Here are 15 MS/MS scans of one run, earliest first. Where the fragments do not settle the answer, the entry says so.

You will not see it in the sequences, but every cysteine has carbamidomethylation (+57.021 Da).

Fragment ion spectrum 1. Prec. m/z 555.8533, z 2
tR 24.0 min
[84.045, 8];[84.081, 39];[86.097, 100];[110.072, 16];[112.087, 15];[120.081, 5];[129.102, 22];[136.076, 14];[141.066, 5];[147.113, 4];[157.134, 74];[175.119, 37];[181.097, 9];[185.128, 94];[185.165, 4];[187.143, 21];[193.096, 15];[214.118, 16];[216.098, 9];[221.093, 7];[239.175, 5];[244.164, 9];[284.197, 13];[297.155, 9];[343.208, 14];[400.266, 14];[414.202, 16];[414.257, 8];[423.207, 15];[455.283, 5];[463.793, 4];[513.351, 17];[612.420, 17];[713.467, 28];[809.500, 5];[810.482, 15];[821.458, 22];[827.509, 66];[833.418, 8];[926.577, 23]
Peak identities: y1+ +K at 147.113; y2+ +P at 244.164; y3+ +R at 400.266; y4+ +I at 513.351; y5+ +V at 612.420; y6+ +T at 713.467; y7+ +N at 827.509; y7++ at 414.257; y8+ +V at 926.577; y8++ at 463.793; b2+ +AL at 185.128; b3+ +V at 284.197; y1-H2O+ at 129.102; y7-H2O+ at 809.500; y7-NH3+ at 810.482; y8-NH3++ at 455.283; a2+ at 157.134; int. VN at 214.118; int. NT at 216.098; Imm-K-NH3 at 84.081; Imm-L/I at 86.097; Imm-R-NH3 at 112.087
Top hit: ALVNTVIRPK
Certainty: 99%
Modifications: none
Elemental formula: C50H91N15O13
From protein: Lysophospholipase L2 (CCNA_01808, A0A0H3C897)
Taxon: Caulobacter vibrioides

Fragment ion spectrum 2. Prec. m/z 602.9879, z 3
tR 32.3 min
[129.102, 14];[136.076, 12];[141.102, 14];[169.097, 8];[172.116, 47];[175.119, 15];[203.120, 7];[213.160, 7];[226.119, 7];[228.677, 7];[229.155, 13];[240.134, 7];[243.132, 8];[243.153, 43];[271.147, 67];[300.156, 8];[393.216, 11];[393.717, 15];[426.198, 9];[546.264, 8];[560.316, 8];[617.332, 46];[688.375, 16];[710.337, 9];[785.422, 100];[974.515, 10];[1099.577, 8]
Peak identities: y1+ +R at 175.119; y5+ at 560.316; y6+ +G at 617.332; y7+ +A at 688.375; y8+ +P at 785.422; y8++ at 393.216; b9+ at 710.337; int. GPA at 226.119; int. PAA at 240.134; int. EAV at 300.156
Top hit: GGGPAAEAVLAQPAGTVQGR
Certainty: 90%
Modifications: none
Elemental formula: C76H127N25O26
From protein: Phosphoenolpyruvate carboxylase (ppc, Q9A871)
Taxon: Caulobacter vibrioides

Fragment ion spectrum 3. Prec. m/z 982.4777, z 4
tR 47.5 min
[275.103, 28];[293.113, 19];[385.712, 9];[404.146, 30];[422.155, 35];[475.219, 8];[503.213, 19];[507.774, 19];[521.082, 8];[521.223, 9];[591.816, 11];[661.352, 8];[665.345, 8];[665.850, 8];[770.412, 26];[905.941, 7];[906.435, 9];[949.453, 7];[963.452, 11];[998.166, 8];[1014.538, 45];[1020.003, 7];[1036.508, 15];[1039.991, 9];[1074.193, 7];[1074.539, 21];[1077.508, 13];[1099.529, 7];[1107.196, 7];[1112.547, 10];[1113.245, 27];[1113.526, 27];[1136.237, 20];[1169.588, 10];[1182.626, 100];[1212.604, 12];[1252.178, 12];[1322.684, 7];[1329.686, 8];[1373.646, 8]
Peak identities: y7+ at 770.412; y7++ at 385.712; y9+ +PF at 1014.538; y9++ at 507.774; y11+ +PA at 1182.626; y11++ at 591.816; y12+ +F at 1329.686; y12++ at 665.345; y23++ at 1252.178; y28+++ at 998.166; y29+++ +D at 1036.508; y30+++ +I at 1074.193; y31+++ +D at 1112.547; y32+++ +A at 1136.237; b2+ +EY at 293.113; b3+ +E at 422.155; b4+ +V at 521.223; y20-NH3++ at 1074.539; b2-H2O+ at 275.103; b3-H2O+ at 404.146; b4-H2O+ at 503.213; y12++ iso1 at 665.850
Top hit: EYEVADIDSETGDPIKRPATSADHFPAPFPNEIAAR
Certainty: 90%
Modifications: none
Elemental formula: C173H260N46O59
From protein: Cytochrome c1 (CCNA_00507, A0A0H3C704)
Taxon: Caulobacter vibrioides

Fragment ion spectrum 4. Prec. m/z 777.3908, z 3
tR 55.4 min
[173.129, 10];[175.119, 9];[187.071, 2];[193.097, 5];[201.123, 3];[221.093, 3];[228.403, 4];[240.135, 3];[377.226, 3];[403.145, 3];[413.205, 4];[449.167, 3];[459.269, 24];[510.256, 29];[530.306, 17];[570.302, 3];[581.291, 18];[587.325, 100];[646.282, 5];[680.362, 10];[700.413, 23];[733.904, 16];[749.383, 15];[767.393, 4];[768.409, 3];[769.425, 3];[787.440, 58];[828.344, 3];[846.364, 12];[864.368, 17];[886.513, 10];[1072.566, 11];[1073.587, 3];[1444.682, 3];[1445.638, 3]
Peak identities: y1+ +R at 175.119; y4+ +GNL at 459.269; y5+ +A at 530.306; y6+ +G at 587.325; y7+ +L at 700.413; y8+ +S at 787.440; y9+ +V at 886.513; y11+ +DA at 1072.566; y15++ at 733.904; y16++ +A at 769.425; b2+ +GY at 221.093; b9+ at 864.368; b15+ at 1444.682; y6-NH3+ at 570.302; b7-H2O+ at 646.282; b9-H2O+ at 846.364; a2+ at 193.097; int. SI-CO at 173.129; int. DA at 187.071; int. SI at 201.123; int. PSID at 413.205; int. PPSID at 510.256; int. PPSIDA at 581.291
Top hit: GYDGTGLEAPPSIDAVSLGAGNLR
Certainty: 90%
Modifications: none
Elemental formula: C100H160N28O36
From protein: Beta-lactamase (CCNA_00611, A0A0H3C672)
Taxon: Caulobacter vibrioides

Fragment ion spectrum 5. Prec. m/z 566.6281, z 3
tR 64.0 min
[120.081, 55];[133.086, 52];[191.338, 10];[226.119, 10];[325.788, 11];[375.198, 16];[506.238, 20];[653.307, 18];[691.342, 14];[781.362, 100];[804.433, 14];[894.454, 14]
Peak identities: y3+ +AER at 375.198; y4+ +M at 506.238; y5+ +F at 653.307; y7+ +GA at 781.362; y8+ +L at 894.454; b6+ at 691.342; b7+ +L at 804.433; b2-H2O+ at 226.119; Imm-F at 120.081
Top hit: DKAYVNLLGAFMAER
Certainty: 90%
Modifications: none
Elemental formula: C76H120N20O22S
From protein: Sialic acid-specific 9-O-acetylesterase (CCNA_03151, A0A0H3CCH7)
Taxon: Caulobacter vibrioides

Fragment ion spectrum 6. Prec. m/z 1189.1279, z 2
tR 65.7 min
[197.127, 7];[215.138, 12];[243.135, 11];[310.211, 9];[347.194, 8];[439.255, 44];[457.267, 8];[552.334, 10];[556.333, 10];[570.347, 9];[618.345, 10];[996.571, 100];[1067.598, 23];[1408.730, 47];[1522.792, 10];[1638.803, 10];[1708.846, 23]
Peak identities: y3+ +AEK at 347.194; y6+ +SAL at 618.345; y10+ at 996.571; y11+ +A at 1067.598; y14+ +PED at 1408.730; y15+ +N at 1522.792; y17+ +AD at 1708.846; b2+ +EI at 243.135; b4+ +LT at 457.267; b5+ +L at 570.347; b4-H2O+ at 439.255; b5-H2O+ at 552.334; a2+ at 215.138
Top hit: EILTLVADNPEDAPPALSALAEK
Certainty: 90%
Modifications: none
Elemental formula: C105H173N25O37
From protein: Uncharacterized protein (CCNA_02565, A0A0H3CAU9)
Taxon: Caulobacter vibrioides

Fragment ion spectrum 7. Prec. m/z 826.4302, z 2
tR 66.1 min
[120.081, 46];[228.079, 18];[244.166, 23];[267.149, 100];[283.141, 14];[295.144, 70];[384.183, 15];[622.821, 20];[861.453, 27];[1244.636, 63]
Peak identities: y2+ +PK at 244.166; y7+ at 861.453; y11+ at 1244.636; y11++ at 622.821; b2+ +FF at 295.144; a2+ at 267.149; int. PGQ at 283.141; Imm-F at 120.081
Top hit: FFIPGQTPFMLEPK
Certainty: 90%
Modifications: none
Elemental formula: C81H118N16O19S
From protein: UvrABC system protein C (uvrC, Q9A4F3)
Taxon: Caulobacter vibrioides

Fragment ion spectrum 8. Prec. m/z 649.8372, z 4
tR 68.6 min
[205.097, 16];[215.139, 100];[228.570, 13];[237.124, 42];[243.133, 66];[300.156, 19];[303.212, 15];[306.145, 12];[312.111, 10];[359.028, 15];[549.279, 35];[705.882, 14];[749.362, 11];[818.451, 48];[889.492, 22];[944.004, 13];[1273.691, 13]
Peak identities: y2+ +RK at 303.212; y4+ +MD at 549.279; y7+ +GIV at 818.451; y8+ +A at 889.492; y12+ at 1273.691; y13++ +H at 705.882; b2+ +LE at 243.133; b3+ +G at 300.156; a2+ at 215.139; int. GF at 205.097; int. GFT at 306.145
Top hit: LEGFTYSQFIHGLDVAGIVMDRK
Certainty: 90%
Modifications: none
Elemental formula: C118H182N30O34S
From protein: Large ribosomal subunit protein bL20 (rplT, B8H308)
Taxon: Caulobacter vibrioides

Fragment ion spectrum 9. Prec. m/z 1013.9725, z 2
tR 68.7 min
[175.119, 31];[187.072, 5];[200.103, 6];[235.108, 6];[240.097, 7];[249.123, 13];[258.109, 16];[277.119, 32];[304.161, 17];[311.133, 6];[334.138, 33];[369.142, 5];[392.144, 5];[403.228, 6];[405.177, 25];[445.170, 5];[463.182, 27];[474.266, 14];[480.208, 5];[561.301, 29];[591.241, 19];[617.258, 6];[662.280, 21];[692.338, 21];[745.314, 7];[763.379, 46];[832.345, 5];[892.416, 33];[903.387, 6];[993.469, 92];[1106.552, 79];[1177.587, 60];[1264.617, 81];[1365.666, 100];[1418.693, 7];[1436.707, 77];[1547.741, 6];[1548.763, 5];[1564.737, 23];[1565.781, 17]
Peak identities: y1+ +R at 175.119; y2+ +E at 304.161; y3+ +V at 403.228; y4+ +A at 474.266; y5+ +S at 561.301; y6+ +M at 692.338; y7+ +A at 763.379; y8+ +E at 892.416; y9+ +T at 993.469; y10+ +L at 1106.552; y11+ +A at 1177.587; y12+ +S at 1264.617; y13+ +T at 1365.666; y14+ +A at 1436.707; b2+ +AD at 187.072; b3+ +F at 334.138; b4+ +E at 463.182; b5+ +Q at 591.241; b6+ +A at 662.280; y14-H2O+ at 1418.693; y15-NH3+ at 1547.741; b4-H2O+ at 445.170; b7-H2O+ at 745.314; b8-H2O+ at 832.345; b9-H2O+ at 903.387; int. QA at 200.103; int. EQ-H2O at 240.097; int. FE-CO at 249.123; int. EQ at 258.109; int. FE at 277.119; int. DFE at 392.144; int. FEQ at 405.177
Top hit: ADFEQATSALTEAMSAVER
Certainty: 99%
Modifications: none
Elemental formula: C84H135N23O33S
From protein: Methyl-accepting chemotaxis protein (CCNA_02402, A0A0H3CAJ9)
Taxon: Caulobacter vibrioides

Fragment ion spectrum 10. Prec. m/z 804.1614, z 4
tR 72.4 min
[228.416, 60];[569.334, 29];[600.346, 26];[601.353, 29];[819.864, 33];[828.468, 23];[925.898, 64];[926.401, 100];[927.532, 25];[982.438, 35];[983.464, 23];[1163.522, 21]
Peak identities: y5+ at 600.346; y7+ +LD at 828.468; y8+ +V at 927.532; y10++ +PL at 569.334; b13++ at 819.864; b15++ +PD at 925.898; b16++ +L at 982.438; b15++ iso1 at 926.401
Top hit: SKEEAHDYRYFPDPDLLPLVLDPAWVK
Certainty: 90%
Modifications: none
Elemental formula: C151H221N35O43
From protein: Aspartyl/glutamyl-tRNA(Asn/Gln) amidotransferase subunit B (gatB, Q9A5L1)
Taxon: Caulobacter vibrioides

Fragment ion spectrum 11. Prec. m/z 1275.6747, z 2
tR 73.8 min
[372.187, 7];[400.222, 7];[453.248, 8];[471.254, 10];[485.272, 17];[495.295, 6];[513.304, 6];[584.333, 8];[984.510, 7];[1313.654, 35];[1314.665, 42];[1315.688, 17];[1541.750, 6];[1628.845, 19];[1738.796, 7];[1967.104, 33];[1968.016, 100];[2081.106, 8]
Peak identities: y13+ at 1313.654; b5+ at 400.222; b6+ +A at 471.254; b7+ +L at 584.333; b6-H2O+ at 453.248; y13+ iso1 at 1314.665
Top hit: VAASAALPLESNLPAAAETALADVER
Certainty: 60%
Runners-up: another sequence or form - 40%

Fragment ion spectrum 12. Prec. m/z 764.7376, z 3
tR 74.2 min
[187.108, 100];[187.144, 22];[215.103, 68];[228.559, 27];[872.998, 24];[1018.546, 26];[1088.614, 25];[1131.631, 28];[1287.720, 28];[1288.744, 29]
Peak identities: y9+ at 1018.546; y10+ +I at 1131.631; y12+ +GV at 1287.720; y17++ at 872.998; b2+ +DV at 215.103; a2+ at 187.108
Top hit: DVMMASTGVIGVILDDSKITAR
Certainty: 60%
Runners-up: another sequence or form - 40%

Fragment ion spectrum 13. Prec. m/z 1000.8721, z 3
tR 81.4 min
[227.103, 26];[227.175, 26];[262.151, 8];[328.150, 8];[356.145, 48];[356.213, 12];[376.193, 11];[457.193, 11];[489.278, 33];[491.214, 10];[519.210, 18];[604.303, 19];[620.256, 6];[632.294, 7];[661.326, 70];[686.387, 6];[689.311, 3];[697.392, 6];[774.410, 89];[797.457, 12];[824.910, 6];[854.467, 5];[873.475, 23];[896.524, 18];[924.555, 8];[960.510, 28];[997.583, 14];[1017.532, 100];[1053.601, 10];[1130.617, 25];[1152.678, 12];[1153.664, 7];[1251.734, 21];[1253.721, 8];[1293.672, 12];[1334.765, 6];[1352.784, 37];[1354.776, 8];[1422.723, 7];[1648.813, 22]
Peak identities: y2+ +SR at 262.151; y3+ +N at 376.193; y4+ +L at 489.278; y5+ +D at 604.303; y6+ +G at 661.326; y7+ +I at 774.410; y8+ +V at 873.475; y9+ +S at 960.510; y10+ +G at 1017.532; y11+ +L at 1130.617; y12+ +Y at 1293.672; y13+ +E at 1422.723; y15+ +PE at 1648.813; y15++ at 824.910; b2+ +LL at 227.175; b6+ at 697.392; b8+ +KV at 924.555; b9+ +E at 1053.601; b10+ +V at 1152.678; b11+ +V at 1251.734; b12+ +T at 1352.784; b15++ +PEE at 854.467; b12-H2O+ at 1334.765; int. EP at 227.103; int. TPE at 328.150; int. PEE at 356.145; int. TPEE at 457.193; int. PEEY at 519.210; int. PEEYL at 632.294; int. PEEYLG at 689.311
Top hit: LLEPIMKVEVVTPEEYLGSVIGDLNSR
Certainty: 99%
Modifications: none
Elemental formula: C134H222N32O43S
From protein: Elongation factor G (fusA, B8H414)
Taxon: Caulobacter vibrioides

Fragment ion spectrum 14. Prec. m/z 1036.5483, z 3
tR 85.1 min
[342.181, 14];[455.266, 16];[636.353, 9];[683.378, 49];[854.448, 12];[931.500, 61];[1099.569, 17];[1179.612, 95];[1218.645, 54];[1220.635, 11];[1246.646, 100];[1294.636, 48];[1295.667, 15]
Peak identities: y6+ at 636.353; y8+ +FA at 854.448; y11+ +PID at 1179.612; y12+ +D at 1294.636; y17++ at 931.500; b11+ at 1099.569; b12+ +F at 1246.646; a12+ at 1218.645; int. FPP at 342.181; int. PPFL at 455.266; int. PPFLID at 683.378
Top hit: RLISDVTAEGGFPPFLIDPIDFAGVYAAR
Certainty: 60%
Runners-up: another sequence or form - 40%

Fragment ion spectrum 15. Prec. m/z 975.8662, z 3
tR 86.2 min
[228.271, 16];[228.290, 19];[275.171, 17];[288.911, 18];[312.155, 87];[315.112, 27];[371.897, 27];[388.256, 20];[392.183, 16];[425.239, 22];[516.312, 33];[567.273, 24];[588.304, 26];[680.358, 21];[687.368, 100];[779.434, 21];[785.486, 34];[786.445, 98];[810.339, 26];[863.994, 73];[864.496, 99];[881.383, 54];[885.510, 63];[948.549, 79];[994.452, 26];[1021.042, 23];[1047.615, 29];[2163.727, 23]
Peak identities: y2+ +QK at 275.171; y3+ +L at 388.256; y4+ +Q at 516.312; y7+ +GVL at 785.486; y8+ +Y at 948.549; y9+ +V at 1047.615; y16++ at 863.994; y19++ +PGC at 1021.042; b7+ at 786.445; b8+ +V at 885.510; int. PVD at 312.155; int. PGC at 315.112; int. DIY at 392.183; int. PVDI at 425.239; int. PPTAEA at 567.273; int. PVDIY at 588.304; int. PVDIYV at 687.368; y16++ iso1 at 864.496
Top hit: VVPVDIYVPGCPPTAEALVYGVLQLQK
Certainty: 90%
Modifications: only the fixed ones
Elemental formula: C136H217N31O38S
From protein: NADH-quinone oxidoreductase subunit B (nuoB, B8GWV5)
Taxon: Caulobacter vibrioides

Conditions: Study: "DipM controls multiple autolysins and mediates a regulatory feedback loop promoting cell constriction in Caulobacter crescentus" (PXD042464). In terms of species, the sample is from Caulobacter vibrioides. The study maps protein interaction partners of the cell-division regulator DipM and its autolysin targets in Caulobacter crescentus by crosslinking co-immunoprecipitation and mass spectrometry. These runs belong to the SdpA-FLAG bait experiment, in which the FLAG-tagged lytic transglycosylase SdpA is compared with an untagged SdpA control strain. The proteins were cleaved with trypsin. The peptide ions were fragmented by HCD; the mass spectrometer was Q Exactive Plus.